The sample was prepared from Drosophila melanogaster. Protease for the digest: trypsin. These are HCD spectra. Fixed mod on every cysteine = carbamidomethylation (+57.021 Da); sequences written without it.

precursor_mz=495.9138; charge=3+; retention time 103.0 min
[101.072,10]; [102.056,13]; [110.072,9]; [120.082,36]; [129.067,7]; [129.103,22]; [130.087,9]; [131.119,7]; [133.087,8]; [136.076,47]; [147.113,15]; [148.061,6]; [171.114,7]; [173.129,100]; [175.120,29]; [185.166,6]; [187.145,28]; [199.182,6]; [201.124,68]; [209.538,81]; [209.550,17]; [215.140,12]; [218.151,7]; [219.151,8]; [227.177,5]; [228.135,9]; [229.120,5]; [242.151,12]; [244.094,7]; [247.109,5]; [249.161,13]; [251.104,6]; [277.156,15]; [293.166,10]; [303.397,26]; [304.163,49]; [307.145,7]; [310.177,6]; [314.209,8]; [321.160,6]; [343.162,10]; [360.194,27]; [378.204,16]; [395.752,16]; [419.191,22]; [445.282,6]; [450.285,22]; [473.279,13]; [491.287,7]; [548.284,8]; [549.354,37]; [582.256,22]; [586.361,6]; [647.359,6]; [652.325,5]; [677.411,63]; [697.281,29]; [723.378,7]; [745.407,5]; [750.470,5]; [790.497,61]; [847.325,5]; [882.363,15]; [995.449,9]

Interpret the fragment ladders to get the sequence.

The precursor, m/z 495.9138 with charge state 3+, has neutral mass 1484.720 Da.

y series, C-terminal end first, starting from the mass of water plus a proton (19.018):
y1 175.120: +156.102 = R
y2 304.163: +129.043 = E
y3 419.191: +115.028 = D
y4 582.256: +163.065 = Y
y5 697.281: +115.025 = D
y7 882.363: +185.082 = a gap that fits A + N, or G + Q (order open)
y8 995.449: +113.086 = L/I
The whole peptide (MH+) lies 490.28 above the last y ion, matching an unassigned stretch

b ions, from the N-terminus, starting at a proton (1.007):
b2 277.156: +276.149 = a gap that fits L/I + Y (order open)
b3 378.204: +101.048 = T
b4 491.287: +113.083 = L/I

The steps fix <gap 276.149>TLL<gap 185.082>DYDER, where a mass stands for residues that they leave open. L stands for leucine or isoleucine, which have the same mass.

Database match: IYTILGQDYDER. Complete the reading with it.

Gap 276.149 -> IY (276.147)
Gap 185.082 -> GQ (185.080)
Its calculated mass is 1484.715 Da, and the precursor gives 1484.720.

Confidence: very high
Ion assignments:
101.07  immonium Q
102.06  immonium E
136.08  immonium Y
175.12  y1
249.16  a2
277.16  b2
304.16  y2
360.19  b3-18
378.20  b3
419.19  y3
473.28  b4-18
491.29  b4
582.26  y4
586.36  b5-18
697.28  y5
882.36  y7
995.45  y8